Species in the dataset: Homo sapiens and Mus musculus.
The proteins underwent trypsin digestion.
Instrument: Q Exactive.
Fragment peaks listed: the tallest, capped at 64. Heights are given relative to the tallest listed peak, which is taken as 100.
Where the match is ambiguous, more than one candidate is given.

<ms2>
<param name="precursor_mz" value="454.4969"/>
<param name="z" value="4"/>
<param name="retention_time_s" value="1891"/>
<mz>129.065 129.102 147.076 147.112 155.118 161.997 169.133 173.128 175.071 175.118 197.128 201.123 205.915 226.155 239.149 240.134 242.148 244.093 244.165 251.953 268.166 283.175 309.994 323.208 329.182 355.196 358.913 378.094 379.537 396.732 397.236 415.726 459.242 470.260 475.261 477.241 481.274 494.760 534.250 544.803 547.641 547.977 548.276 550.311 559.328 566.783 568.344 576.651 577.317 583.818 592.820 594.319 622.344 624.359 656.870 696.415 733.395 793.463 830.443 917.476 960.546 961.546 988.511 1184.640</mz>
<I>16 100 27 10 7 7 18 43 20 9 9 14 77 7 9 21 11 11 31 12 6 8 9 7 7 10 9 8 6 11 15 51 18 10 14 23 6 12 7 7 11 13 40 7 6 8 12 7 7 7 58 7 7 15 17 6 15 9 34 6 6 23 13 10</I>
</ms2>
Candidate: SSSLQKPVASPGKASSQR 0.99
Modifications: none | Theoretical neutral mass: 1813.9646 Da | Backbone bonds with an ion: 11 of 17 | Protein match: Complex I intermediate-associated protein 30, mitochondrial (NDUFAF1, Q9Y375) | Position in protein: 36-53 | Observed mass: 1813.958 Da | Cleavage: one end was not made by the enzyme | Order not fixed by the main ion series: S3-Q5, P7-V8, G12-K13, S15-Q17
Assignments:
| m/z | ion |
|---|---|
| 147.08 | a_2 |
| 175.07 | b_2 |
| 175.12 | y_1 |
| 244.09 | b_3-18 |
| 268.17 | internal-PVA |
| 283.18 | internal-PGK |
| 329.18 | internal-SLQ |
| 355.20 | internal-PVAS |
| 415.73 | y_8(2+) |
| 459.24 | y_9(2+) |
| 477.24 | y_4 |
| 494.76 | y_10(2+) |
| 547.64 | y_16(3+) |
| 547.98 | y_16(3+)+i |
| 548.28 | y_5 |
| 576.65 | y_17(3+) |
| 583.82 | y_12-18(2+) |
| 592.82 | y_12(2+) |
| 656.87 | y_13(2+) |
| 733.40 | y_7 |
| 830.44 | y_8 |
| 917.48 | y_9 |
| 988.51 | y_10 |
| 1184.64 | y_12 |